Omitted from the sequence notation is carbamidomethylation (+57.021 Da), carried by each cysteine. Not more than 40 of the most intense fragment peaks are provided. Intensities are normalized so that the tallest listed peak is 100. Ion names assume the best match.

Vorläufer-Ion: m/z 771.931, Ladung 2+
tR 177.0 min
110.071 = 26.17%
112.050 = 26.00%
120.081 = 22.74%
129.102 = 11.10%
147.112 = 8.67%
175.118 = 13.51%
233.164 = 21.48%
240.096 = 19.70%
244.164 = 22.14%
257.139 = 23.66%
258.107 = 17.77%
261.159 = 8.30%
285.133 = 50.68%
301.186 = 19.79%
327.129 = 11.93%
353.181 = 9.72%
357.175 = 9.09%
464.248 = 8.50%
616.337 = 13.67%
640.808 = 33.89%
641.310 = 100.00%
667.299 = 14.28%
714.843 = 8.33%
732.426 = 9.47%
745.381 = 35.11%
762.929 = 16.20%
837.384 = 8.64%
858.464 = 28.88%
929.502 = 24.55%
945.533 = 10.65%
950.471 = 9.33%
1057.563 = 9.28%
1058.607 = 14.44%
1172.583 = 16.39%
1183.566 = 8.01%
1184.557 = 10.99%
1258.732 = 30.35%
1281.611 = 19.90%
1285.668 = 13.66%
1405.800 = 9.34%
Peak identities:
- 110.071: immonium H
- 120.081: immonium F
- 129.102: y1-H2O
- 147.112: y1
- 257.139: a2
- 285.133: b2
- 732.426: y7
- 762.929: prec-H2O^2
- 945.533: y9
- 1058.607: y10
- 1258.732: y12
- 1405.800: y13
Suggested sequence: HFTVLNVSALNSLK
ID confidence: 0.90
PTMs: none
Bonds covered: 6 of 13
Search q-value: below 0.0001
Observed mass: 1541.847 Da
Residues whose order the peaks leave open: T3-V4, N6-V7, S8-L13

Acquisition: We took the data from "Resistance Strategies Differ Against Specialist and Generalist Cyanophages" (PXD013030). Sample conditions: organism: Synechococcus; treatment: cyanophage infection. The protein sample was treated with trypsin for digestion. Spectra were recorded on Q Exactive using HCD fragmentation.